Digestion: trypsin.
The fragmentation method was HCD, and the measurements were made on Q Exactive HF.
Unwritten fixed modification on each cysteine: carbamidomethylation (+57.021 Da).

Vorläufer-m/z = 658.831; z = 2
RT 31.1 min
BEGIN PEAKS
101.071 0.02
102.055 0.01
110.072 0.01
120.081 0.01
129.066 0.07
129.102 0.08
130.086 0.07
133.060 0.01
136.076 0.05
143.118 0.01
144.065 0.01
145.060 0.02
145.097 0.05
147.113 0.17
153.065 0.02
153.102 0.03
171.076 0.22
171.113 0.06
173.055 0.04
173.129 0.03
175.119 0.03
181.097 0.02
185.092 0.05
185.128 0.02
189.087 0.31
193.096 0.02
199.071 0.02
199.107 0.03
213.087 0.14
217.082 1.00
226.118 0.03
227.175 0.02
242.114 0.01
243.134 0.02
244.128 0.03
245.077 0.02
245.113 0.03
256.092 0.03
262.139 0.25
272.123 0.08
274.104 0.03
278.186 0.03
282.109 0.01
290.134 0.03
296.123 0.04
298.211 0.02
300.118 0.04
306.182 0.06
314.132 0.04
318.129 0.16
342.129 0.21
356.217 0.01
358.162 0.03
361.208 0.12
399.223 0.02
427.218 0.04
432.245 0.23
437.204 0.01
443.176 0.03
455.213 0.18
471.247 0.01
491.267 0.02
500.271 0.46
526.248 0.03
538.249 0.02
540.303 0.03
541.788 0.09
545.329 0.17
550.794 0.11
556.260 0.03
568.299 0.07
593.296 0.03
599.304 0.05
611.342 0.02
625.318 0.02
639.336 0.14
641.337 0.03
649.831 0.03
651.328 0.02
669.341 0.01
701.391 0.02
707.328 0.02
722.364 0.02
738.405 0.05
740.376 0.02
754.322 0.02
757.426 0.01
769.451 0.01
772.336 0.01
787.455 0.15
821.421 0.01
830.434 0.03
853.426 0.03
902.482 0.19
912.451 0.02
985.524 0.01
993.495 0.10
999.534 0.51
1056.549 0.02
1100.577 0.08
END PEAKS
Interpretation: TDTPN(+0.98)EIIAVDK
Probability correct: 99%
Not ruled out: nothing close
Theoretical neutral mass: 1315.6507 Da
Bond coverage: 9 of 11
Order not shown by the fragments: T1-D2, E6-I7
Identified fragments:
102.055  imm E
129.102  y1-H2O
130.086  y1-NH3
143.118  internal AV-CO
147.113  y1
171.113  internal AV
181.097  internal TP-H2O
185.092  internal PN(+0.98)-CO
185.128  internal IA
189.087  a2
199.071  b2-H2O
199.107  internal TP
213.087  internal PN(+0.98)
217.082  b2
227.175  internal II
243.134  internal EI
244.128  y2-H2O
245.077  internal N(+0.98)E
245.113  y2-NH3
262.139  y2
290.134  a3
296.123  internal DTP-H2O
298.211  internal IIA
300.118  b3-H2O
314.132  internal DTP
318.129  b3
342.129  internal PN(+0.98)E
356.217  internal EII
358.162  internal N(+0.98)EI
361.208  y3
399.223  internal IAVD
432.245  y4
443.176  internal TPN(+0.98)E
455.213  internal PN(+0.98)EI
471.247  internal N(+0.98)EII
491.267  y9-H2O(2+)
500.271  y9(2+)
541.788  y10-H2O(2+)
545.329  y5
550.794  y10(2+)
568.299  internal PN(+0.98)EII
599.304  y11-H2O(2+)
639.336  internal PN(+0.98)EIIA
649.831  p-H2O(2+)
754.322  b7-H2O
769.451  y7-H2O
772.336  b7
787.455  y7
902.482  y8
999.534  y9
1100.577  y10